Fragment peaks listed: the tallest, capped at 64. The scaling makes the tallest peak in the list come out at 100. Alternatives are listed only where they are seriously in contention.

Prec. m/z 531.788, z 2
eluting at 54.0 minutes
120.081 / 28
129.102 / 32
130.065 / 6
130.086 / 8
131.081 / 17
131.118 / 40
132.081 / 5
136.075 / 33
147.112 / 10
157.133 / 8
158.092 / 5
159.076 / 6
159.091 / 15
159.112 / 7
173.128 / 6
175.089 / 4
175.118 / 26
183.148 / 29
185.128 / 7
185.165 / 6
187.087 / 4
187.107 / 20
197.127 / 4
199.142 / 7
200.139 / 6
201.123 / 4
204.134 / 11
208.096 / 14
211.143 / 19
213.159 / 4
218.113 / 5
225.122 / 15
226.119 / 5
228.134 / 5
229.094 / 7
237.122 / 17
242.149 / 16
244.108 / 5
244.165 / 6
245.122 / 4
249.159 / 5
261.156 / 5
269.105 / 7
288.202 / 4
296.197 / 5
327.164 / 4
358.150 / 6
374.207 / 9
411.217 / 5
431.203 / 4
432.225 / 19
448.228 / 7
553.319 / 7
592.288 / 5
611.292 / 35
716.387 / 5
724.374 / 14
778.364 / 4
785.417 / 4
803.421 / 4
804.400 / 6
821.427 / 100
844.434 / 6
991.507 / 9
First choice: LQPIYWSR, 0.99
Formula: C51H75N13O12
Theoretical neutral mass: 1061.5658 Da
Matched intensity: 39%
From protein: Transcription factor ETV6 (Etv6, P97360)
Residues: 57-64
Fragment matches:
821.427 y6
611.292 y4
136.075 immonium Y
175.118 y1
242.149 b2
159.091 immonium W
225.122 b2-17
724.374 y5
374.207 int(PIY)
448.228 y3
804.400 y6-17
411.217 y6^2
158.092 y1-17
431.203 y3-17
803.421 y6-18
245.122 y2-17

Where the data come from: Derived from Mus musculus. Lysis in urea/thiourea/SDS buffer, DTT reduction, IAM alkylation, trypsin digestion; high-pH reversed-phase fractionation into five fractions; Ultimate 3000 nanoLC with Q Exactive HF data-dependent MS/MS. Sample conditions: material: male germ cells; fraction: fraction 5. Proteolysis was carried out with trypsin. Precursors were fragmented using HCD; instrument: Q Exactive HF.